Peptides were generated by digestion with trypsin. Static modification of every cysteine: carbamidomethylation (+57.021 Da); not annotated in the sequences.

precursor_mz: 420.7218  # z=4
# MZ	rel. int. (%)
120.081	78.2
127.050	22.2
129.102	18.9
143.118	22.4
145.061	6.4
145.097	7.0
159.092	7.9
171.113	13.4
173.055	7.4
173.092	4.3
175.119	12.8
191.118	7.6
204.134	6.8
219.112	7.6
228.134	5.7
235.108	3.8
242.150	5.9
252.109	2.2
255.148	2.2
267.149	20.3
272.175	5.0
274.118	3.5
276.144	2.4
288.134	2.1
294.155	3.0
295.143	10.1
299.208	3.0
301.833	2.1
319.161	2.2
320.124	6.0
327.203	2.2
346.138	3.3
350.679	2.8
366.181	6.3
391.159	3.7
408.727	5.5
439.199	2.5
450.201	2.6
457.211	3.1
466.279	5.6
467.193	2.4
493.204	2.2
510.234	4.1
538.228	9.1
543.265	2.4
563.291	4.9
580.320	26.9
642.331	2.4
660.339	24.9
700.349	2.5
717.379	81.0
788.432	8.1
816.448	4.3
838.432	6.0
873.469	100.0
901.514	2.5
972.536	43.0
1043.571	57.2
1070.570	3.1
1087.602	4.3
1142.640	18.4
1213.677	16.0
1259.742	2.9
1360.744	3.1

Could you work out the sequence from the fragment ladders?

The precursor has m/z 420.7218 and charge 4+, which gives a neutral mass of 1678.858 Da.

The y series is read from the C-terminus and starts from water plus a proton (19.018):
y1 175.119: +156.101 = R
y3 466.279: +291.160 = possibly K + Y
y4 580.320: +114.041 = N
y5 717.379: +137.059 = H
y6 816.448: +99.069 = V
y7 873.469: +57.021 = G
y8 972.536: +99.067 = V
y9 1043.571: +71.035 = A
y10 1142.640: +99.069 = V
y11 1213.677: +71.037 = A
y12 1360.744: +147.067 = F
From the last y ion to the whole peptide (MH+): 319.12 = a stretch that the mass alone does not identify

With a proton (1.007) as the starting point, the b ladder from the N-terminus reads:
b2 173.055: +172.048 = possibly D + G
b3 320.124: +147.069 = F
b4 467.193: +147.069 = F
b5 538.228: +71.035 = A

Putting the steps together: <gap 172.048>FFAVAVGVHN<gap 291.160>R. This is not a full sequence.

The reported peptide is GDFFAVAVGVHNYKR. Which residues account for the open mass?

GD accounts for the 172.048 gap (calc. 172.048).
YK accounts for the 291.160 gap (calc. 291.158).
The whole peptide comes to 1678.858 Da, against 1678.858 measured.

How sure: near certain
Identified fragments: y1 (175.119) | y3 (466.279) | y4 (580.320) | y5 (717.379) | y6 (816.448) | y6++ (408.727) | y7 (873.469) | y8 (972.536) | y9 (1043.571) | y10 (1142.640) | y11 (1213.677) | y12 (1360.744) | b2 (173.055) | b3 (320.124) | b4 (467.193) | b5 (538.228) | y4-NH3 (563.291) | y5-NH3 (700.349) | y5-NH3++ (350.679) | a2 (145.061) | a4 (439.199) | a5 (510.234) | internal AV-CO (143.118) | internal AV (171.113) | internal FA-CO (191.118) | internal FA (219.112) | internal AVG (228.134) | internal AVA (242.150) | internal HN (252.109) | internal FF-CO (267.149) | internal GVH (294.155) | internal FF (295.143) | internal VAVG (327.203) | internal FFA (366.181) | internal HNYK (543.265) | imm. F (120.081)
Apparently also in the isolation window: ATWLKPLMDGK/3 at m/z 420.57, with b2 (173.092) | y2 (204.134) | y3 (319.161) | y4 (450.201) | y6 (660.339) | y7 (788.432) | y8 (901.514) | y9 (1087.602)